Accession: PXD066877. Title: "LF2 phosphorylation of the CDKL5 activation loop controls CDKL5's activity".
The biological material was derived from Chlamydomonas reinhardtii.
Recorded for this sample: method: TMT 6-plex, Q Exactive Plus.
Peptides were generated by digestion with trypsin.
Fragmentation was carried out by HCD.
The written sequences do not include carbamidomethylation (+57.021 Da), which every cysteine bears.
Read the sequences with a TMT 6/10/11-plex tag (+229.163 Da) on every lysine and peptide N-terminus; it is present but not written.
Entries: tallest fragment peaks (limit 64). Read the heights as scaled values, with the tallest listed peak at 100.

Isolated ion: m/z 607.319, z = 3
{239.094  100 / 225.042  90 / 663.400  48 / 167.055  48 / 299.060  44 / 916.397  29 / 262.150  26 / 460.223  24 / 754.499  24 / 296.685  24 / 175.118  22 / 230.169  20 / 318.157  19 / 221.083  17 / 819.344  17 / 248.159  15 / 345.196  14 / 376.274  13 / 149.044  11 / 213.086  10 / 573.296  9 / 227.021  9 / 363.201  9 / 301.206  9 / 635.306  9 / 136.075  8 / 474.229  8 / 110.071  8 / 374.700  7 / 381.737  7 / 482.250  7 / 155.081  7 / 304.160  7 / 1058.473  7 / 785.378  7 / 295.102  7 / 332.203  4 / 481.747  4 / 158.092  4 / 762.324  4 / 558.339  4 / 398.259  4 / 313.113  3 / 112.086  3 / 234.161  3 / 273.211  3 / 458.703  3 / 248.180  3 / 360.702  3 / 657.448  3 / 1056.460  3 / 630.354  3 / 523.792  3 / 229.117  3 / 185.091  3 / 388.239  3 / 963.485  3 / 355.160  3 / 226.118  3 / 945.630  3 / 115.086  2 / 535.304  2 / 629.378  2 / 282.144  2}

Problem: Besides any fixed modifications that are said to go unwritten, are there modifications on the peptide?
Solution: None.

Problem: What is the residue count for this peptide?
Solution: 16 residues.

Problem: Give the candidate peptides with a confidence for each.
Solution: APPPAVAAPGAEEEER
How sure: confident

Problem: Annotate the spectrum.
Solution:
663.40,b5
916.40,y8
175.12,y1
230.17,cleaved tag
819.34,y7
301.21,b1
304.16,y2
1058.47,y10
158.09,y1-17
762.32,y6
398.26,b2
112.09,immonium R-17
273.21,a1
458.70,y8^2

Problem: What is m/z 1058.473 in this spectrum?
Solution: m/z 1058.473 is identified as y10, representing the last 10 residues (AAPGAEEEER), charge 1+.

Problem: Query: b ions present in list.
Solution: b1, b2 and b5.

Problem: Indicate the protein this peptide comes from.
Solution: Bardet-biedl syndrome 7 protein (CHLRE_01g043750v5, A0A2K3E7K9), residues 350 to 365.